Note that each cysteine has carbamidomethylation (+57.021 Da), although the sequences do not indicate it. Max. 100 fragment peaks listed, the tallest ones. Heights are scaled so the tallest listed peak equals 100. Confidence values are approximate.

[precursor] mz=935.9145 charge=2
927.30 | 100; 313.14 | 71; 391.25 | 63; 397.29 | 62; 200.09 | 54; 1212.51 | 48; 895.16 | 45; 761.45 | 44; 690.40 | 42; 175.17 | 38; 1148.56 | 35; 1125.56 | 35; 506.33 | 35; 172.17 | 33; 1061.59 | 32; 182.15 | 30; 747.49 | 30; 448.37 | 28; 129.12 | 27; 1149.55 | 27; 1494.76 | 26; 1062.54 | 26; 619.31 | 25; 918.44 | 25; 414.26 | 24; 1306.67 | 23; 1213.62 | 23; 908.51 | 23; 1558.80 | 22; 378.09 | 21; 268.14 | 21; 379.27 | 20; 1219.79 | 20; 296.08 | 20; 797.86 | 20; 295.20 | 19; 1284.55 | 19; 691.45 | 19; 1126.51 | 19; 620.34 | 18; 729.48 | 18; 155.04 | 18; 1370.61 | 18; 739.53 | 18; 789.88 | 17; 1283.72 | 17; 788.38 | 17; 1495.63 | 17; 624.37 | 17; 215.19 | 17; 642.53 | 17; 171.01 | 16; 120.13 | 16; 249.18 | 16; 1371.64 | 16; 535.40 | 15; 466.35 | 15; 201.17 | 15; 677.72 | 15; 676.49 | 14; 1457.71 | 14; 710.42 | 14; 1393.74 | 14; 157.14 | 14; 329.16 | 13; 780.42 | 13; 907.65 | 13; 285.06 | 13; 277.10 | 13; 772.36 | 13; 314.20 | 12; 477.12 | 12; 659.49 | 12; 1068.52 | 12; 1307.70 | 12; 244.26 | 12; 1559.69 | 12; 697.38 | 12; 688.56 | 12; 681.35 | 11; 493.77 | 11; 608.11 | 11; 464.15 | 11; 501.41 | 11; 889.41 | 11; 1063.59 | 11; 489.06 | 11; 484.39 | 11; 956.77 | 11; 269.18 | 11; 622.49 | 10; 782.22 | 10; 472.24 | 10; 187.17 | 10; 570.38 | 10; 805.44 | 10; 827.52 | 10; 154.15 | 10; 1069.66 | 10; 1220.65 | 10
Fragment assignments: 157.14 (y1-H2O), 172.17 (a2), 175.17 (y1), 182.15 (b2-H2O), 200.09 (b2), 295.20 (b3-H2O), 313.14 (b3), 391.25 (y3), 397.29 (b4-NH3), 414.26 (b4), 484.39 (b5-NH3), 501.41 (b5), 506.33 (y4), 570.38 (b6-H2O), 619.31 (y5), 659.49 (b7), 690.40 (y6), 691.45 (y6+i), 729.48 (b8-NH3 or y14²⁺), 761.45 (y7), 908.51 (y8), 927.30 (precursor-H2O²⁺), 1068.52 (y9), 1069.66 (y9+i), 1125.56 (y10), 1126.51 (y10+i), 1212.51 (y11), 1213.62 (y11+i), 1283.72 (y12), 1370.61 (y13), 1371.64 (y13+i), 1457.71 (y14), 1558.80 (y15), 1559.69 (y15+i)
Putative IDs: {"QAITSSASGCM(+15.99)AALDSER": "almost certain, 99%"}
PTMs: oxidation on M11 | Error: -2.8 ppm | Matched intensity: 48% | Bond coverage: 15 of 17

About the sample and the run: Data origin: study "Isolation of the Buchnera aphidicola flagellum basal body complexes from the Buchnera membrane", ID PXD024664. The sample was obtained from Buchnera aphidicola str. APS (Acyrthosiphon pisum). Recorded for this sample: strain: APS (symbiont of Acyrthosiphon pisum); material: Buchnera cells isolated from pea aphids; host: Acyrthosiphon pisum line LSR1, 4th instar. Protease used: trypsin. What were the spectra measured on? Orbitrap Fusion. Expect fragment mass errors of up to 0.5 m/z.